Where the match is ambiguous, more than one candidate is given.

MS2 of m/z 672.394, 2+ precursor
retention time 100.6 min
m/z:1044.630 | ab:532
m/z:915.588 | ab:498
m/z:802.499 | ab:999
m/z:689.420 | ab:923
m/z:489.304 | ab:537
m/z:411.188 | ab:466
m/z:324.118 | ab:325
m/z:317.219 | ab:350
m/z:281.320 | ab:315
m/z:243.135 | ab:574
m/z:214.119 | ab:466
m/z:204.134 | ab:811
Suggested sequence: EGLELLK(lac)TAIGK, probability 75%
Neutral mass: 1342.773 Da
Ions assigned: y7 = 802.499 | y6 = 689.420 | y2 = 204.134 | int. LE = 243.135 | y5 = 489.304 | y9 = 1044.630 | y8 = 915.588 | b4-H2O = 411.188 | y3 = 317.219

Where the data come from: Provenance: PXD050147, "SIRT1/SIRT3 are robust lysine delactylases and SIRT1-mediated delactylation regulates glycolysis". The sample material stems from Homo sapiens. Recorded for this sample: strain: HepG2; material: cells; health: hepatoblastoma; genotype: SIRT1 knockout; extract: lysine lactylation peptide enrichment (pan anti-Kla). The protease used was trypsin. The peptide ions were fragmented by HCD; the mass spectrometer was Q Exactive HF.